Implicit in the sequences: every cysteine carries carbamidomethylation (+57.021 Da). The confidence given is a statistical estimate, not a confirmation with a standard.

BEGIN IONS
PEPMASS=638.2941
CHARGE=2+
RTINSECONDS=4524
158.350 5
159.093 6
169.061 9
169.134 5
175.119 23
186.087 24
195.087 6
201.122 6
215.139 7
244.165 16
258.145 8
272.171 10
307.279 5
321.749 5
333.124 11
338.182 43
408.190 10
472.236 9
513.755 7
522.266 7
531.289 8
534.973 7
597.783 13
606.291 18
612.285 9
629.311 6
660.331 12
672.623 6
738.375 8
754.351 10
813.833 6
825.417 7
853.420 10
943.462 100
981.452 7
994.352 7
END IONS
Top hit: ANM[+15.9949]PWENIER (confidence 99%)
Modifications: oxidation on M3
Intensity explained: 48%
Cleavages seen: 5 of 9
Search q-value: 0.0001
Protein's organism: Aquifex aeolicus
Precursor neutral mass: 1274.574 Da
Order taken from the database: A1-N2, P4-W5, N7-E9
Peak assignments:
- immonium W, 159.093
- b2-NH3, 169.061
- y1, 175.119
- b2, 186.087
- b3, 333.124
- y7++, 472.236
- y4, 531.289
- p-CH4SO++, 606.291
- y5, 660.331
- y7, 943.462

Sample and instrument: Sample from Aquifex aeolicus. Experimental condition: strain: VF5; material: cells; medium: SME mineral medium with thiosulfate under H2/CO2; time: late exponential phase; extract: total protein extract (5% SDS), S-Trap digestion. enzyme=trypsin. These are HCD spectra acquired on Q Exactive.